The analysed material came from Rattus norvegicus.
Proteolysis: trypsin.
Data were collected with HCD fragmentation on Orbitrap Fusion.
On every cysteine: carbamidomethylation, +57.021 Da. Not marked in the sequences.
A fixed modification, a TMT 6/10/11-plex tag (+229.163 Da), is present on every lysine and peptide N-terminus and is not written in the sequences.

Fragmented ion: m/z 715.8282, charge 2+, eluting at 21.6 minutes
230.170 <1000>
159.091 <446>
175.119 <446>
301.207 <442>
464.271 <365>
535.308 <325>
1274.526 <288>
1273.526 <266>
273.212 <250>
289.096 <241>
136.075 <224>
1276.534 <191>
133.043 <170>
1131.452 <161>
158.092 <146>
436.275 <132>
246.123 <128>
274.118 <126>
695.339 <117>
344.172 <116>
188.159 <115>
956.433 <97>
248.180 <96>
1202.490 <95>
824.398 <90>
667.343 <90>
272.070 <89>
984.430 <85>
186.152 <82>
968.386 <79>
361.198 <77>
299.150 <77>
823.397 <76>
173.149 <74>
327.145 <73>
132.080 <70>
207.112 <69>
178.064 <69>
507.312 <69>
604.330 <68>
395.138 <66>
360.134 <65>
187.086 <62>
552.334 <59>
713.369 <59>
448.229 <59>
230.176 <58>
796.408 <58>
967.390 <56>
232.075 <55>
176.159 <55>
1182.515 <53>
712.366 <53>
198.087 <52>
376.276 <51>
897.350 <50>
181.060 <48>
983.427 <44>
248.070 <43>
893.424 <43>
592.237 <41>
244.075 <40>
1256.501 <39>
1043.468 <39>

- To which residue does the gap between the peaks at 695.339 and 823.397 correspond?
  A residue mass of 128.059, that of glutamine (Q), matches the observed gap of 128.058.

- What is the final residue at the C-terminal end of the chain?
  Arginine, symbol R.

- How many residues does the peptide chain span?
  9 residues in total.

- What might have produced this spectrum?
  AYACQCSWR
Estimated confidence: 99%

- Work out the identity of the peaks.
  230.170,whole tag
159.091,imm W
175.119,y1+
301.207,b1+
464.271,b2+
535.308,b3+
273.212,a1+
289.096,internal CQ
136.075,imm Y
133.043,imm C(cam)
158.092,y1-NH3+
436.275,a2+
246.123,internal SW-CO
274.118,internal SW
695.339,b4+
344.172,y2-NH3+
667.343,a4+
361.198,y2+
823.397,b5+
507.312,a3+
395.138,internal YAC
360.134,internal ACQ
448.229,y3+
967.390,y7+
232.075,internal AC
983.427,b6+
248.070,internal CS

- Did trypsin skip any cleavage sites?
  No.

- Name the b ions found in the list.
  b1, b2, b3, b4, b5 and b6.

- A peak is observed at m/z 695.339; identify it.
  m/z 695.339 is assigned as b4+, that is, the first 4 residues (AYAC), charge 1+.

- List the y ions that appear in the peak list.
  y1, y2, y3 and y7.